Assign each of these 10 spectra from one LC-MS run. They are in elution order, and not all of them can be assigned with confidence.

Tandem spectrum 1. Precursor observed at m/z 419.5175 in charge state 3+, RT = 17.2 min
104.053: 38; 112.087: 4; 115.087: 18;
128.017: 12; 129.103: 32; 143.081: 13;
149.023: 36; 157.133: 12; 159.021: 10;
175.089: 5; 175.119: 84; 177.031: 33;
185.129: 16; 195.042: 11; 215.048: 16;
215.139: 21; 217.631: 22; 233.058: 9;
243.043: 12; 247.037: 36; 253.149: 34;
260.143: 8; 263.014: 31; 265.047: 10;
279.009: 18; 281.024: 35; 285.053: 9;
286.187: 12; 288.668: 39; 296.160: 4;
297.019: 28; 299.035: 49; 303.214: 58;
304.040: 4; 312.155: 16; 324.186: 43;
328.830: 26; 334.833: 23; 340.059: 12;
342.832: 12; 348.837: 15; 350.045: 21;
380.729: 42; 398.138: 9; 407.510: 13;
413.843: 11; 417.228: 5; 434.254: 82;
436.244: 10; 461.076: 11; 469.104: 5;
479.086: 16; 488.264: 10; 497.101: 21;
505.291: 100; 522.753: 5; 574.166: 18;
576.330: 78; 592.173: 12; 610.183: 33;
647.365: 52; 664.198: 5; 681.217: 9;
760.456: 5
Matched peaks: none
Candidate peptides: not identified

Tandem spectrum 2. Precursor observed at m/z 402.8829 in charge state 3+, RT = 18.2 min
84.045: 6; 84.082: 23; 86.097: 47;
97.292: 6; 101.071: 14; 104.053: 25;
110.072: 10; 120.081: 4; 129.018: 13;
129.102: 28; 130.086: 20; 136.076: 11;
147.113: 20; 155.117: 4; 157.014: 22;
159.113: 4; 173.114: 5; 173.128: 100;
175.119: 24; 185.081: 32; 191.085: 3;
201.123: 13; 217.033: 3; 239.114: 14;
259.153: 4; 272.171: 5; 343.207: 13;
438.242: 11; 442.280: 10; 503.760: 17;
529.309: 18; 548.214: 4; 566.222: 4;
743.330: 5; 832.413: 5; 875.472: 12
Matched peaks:
- y1+, 147.113
- y8+, 875.472
- y8++, 438.242
- y9++, 503.760
- b2+, 201.123
- y1-H2O+, 129.102
- y1-NH3+, 130.086
- a2+, 173.128
- imm(K-NH3), 84.082
- imm(M), 104.053
Candidate peptides:
1. TVMSMRPGTVK: 0.80

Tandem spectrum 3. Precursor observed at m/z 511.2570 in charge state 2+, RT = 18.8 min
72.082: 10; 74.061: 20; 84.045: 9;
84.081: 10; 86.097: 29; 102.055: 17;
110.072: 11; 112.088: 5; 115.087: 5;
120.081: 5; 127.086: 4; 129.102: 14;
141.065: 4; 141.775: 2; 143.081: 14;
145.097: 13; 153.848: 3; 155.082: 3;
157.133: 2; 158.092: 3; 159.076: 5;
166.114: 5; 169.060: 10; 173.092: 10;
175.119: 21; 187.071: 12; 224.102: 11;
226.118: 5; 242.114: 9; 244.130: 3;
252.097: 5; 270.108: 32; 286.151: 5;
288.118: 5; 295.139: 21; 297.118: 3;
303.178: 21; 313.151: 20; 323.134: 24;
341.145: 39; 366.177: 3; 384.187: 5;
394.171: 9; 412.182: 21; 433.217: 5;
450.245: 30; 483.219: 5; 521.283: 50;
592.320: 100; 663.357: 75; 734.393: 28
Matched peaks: none
Candidate peptides: not identified

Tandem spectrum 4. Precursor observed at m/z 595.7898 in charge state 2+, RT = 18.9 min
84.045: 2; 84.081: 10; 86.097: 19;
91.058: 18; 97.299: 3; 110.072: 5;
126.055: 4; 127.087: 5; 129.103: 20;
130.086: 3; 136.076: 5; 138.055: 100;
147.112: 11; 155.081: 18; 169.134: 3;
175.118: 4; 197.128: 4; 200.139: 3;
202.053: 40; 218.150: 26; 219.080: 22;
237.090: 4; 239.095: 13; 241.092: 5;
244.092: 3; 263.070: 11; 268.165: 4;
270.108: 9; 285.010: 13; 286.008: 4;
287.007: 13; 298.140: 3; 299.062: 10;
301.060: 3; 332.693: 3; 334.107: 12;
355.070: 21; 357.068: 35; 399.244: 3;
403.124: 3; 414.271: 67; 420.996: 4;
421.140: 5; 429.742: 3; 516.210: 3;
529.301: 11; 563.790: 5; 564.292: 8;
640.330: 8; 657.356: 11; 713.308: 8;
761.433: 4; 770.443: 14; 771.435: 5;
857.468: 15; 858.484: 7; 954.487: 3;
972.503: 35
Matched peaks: none
Candidate peptides: unidentified

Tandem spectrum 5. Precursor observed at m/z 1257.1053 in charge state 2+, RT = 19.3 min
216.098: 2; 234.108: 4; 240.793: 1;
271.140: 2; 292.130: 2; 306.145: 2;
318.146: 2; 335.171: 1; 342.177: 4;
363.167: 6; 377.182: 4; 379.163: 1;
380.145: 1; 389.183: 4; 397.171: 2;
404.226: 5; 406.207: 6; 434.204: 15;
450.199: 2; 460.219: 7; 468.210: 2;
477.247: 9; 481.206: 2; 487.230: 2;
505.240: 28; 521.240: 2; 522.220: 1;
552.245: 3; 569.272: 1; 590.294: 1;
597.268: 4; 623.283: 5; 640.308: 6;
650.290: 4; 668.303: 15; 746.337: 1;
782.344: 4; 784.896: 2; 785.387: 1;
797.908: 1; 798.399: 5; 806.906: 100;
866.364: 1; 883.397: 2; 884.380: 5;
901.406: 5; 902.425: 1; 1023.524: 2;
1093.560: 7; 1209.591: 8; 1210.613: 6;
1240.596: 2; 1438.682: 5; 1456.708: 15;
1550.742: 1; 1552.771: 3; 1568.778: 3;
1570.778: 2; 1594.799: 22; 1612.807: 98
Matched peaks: none
Candidate peptides: unknown

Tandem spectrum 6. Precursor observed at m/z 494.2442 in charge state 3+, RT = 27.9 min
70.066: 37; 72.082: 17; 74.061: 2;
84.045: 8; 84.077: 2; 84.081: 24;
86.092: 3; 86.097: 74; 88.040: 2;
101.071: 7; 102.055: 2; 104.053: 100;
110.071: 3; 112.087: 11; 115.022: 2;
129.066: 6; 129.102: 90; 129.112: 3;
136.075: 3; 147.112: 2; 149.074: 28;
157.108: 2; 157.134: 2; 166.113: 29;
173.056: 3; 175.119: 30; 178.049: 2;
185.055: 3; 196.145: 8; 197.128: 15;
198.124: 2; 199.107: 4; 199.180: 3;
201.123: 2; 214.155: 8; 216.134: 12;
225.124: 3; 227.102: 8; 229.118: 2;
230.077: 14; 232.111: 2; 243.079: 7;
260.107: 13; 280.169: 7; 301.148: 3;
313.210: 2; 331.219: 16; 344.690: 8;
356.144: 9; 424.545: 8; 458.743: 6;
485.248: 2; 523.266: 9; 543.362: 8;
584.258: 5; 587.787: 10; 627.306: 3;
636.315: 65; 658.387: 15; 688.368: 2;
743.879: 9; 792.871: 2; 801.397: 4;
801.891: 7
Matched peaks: none
Candidate peptides: none found

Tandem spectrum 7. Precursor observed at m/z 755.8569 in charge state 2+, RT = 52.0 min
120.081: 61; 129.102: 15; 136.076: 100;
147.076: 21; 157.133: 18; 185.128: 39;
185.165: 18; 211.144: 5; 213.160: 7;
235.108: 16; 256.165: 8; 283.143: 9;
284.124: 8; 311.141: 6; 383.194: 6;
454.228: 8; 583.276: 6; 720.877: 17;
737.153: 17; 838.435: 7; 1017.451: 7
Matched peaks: none
Candidate peptides: unknown

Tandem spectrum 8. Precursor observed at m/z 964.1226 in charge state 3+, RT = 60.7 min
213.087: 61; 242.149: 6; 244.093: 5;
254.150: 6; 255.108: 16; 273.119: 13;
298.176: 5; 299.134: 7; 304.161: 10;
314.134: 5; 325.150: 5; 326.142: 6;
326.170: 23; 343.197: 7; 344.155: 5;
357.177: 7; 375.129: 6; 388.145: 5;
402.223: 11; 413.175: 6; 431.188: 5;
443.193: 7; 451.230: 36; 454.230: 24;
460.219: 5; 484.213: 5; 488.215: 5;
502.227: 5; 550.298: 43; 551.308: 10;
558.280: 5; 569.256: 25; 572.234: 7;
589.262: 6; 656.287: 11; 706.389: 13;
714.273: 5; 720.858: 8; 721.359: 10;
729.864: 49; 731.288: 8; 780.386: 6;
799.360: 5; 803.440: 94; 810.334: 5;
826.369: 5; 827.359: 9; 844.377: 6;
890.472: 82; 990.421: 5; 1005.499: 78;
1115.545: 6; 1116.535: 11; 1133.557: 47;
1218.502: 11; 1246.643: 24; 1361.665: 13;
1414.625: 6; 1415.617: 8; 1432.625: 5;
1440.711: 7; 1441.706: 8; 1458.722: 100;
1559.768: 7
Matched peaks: none
Candidate peptides: no confident match

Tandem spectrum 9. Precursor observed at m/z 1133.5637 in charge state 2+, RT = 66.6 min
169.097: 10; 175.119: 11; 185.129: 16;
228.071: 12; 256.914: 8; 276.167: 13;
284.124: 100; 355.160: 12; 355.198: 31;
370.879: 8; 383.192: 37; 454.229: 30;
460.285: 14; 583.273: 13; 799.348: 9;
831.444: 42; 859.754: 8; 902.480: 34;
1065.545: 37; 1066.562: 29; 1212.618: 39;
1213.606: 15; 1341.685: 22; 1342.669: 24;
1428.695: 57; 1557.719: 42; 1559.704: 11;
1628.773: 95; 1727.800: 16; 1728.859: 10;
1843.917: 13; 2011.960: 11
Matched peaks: none
Candidate peptides: not identified

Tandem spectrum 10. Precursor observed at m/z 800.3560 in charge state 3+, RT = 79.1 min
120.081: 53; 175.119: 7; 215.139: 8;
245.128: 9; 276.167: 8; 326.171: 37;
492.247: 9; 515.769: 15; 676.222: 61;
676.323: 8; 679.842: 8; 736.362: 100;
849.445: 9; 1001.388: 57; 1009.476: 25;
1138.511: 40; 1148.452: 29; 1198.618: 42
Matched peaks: none
Candidate peptides: no reliable match

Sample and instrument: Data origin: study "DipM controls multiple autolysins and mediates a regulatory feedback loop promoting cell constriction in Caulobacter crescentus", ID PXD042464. The sample analysed here came from Caulobacter vibrioides. The study maps protein interaction partners of the cell-division regulator DipM and its autolysin targets in Caulobacter crescentus by crosslinking co-immunoprecipitation and mass spectrometry. These runs belong to the SdpA-FLAG bait experiment, in which the FLAG-tagged lytic transglycosylase SdpA is compared with an untagged SdpA control strain. Sample details: strain: NA1000 derivative; material: cells; extract: anti-FLAG co-immunoprecipitation after formaldehyde crosslinking. Digested with trypsin. For these measurements the instrument was Q Exactive Plus and fragmentation was done by HCD.